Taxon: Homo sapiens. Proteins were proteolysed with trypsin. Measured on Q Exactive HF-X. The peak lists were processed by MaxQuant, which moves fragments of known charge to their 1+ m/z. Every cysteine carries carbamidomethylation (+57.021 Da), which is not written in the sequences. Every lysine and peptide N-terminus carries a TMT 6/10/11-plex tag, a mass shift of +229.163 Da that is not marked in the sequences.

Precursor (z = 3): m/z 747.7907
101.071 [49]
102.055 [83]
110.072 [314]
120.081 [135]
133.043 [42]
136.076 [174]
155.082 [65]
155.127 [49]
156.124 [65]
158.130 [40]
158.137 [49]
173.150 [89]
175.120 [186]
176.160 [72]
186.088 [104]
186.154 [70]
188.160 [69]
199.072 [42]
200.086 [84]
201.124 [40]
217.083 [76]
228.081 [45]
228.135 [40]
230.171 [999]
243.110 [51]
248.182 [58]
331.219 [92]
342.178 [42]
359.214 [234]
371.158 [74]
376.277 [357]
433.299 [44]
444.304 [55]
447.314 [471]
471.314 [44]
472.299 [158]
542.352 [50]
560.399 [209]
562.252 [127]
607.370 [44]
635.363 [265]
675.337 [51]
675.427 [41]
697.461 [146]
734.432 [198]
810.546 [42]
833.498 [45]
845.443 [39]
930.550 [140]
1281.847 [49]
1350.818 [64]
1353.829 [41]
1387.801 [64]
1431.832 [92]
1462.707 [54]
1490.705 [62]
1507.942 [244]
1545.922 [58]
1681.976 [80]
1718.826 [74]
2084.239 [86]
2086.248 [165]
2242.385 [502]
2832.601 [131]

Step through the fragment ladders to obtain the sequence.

With a charge of 3+, the precursor at m/z 747.7907 amounts to 2240.350 Da as a neutral molecule.

Take water plus a proton (19.018) as the start and read the y series from the C-terminus:
y1 376.277: +357.259 = K(+229.16)
y2 447.314: +71.037 = A
y3 560.399: +113.085 = L/I
y4 697.461: +137.062 = H
y5 810.546: +113.085 = L/I
y7 1281.847: +471.301 = a mass that would fit K(+229.16) + N
y9 1507.942: +226.095 = a mass that would fit E + P
Difference between MH+ and the last y ion: 733.42 = residues not identified by this step

b ions read from the N-terminal end; the starting point is a proton (1.007):
b1 359.214: +358.207 = E with the terminal +229.16
b2 472.299: +113.085 = L/I
b3 635.363: +163.064 = Y
b4 734.432: +99.069 = V
b ion 1431.832: +697.400 = residues not identified by this step
b ion 1681.976: +250.144 = a mass that would fit H + L/I
Step from the last b ion to MH+ less water: 541.37 = residues not identified by this step

From these steps alone: ELYV[gap 226.095][gap 471.301]LHLAK. L stands for leucine or isoleucine, which have the same mass.

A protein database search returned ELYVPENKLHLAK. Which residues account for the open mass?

226.095: PE, 226.095 by calculation
471.301: NK[+229.1629], 471.301 by calculation
The whole peptide comes to 2240.350 Da, against 2240.350 measured.

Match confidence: almost certain, 99%
Marked peaks:
- 102.055: Imm-E
- 110.072: Imm-H
- 136.076: Imm-Y
- 230.171: whole tag
- 331.219: a1
- 359.214: b1
- 376.277: y1
- 444.304: a2
- 447.314: y2
- 472.299: b2
- 560.399: y3
- 607.370: a3
- 635.363: b3
- 697.461: y4
- 734.432: b4
- 810.546: y5
- 1281.847: y7
- 1431.832: b8
- 1507.942: y9
- 1681.976: b10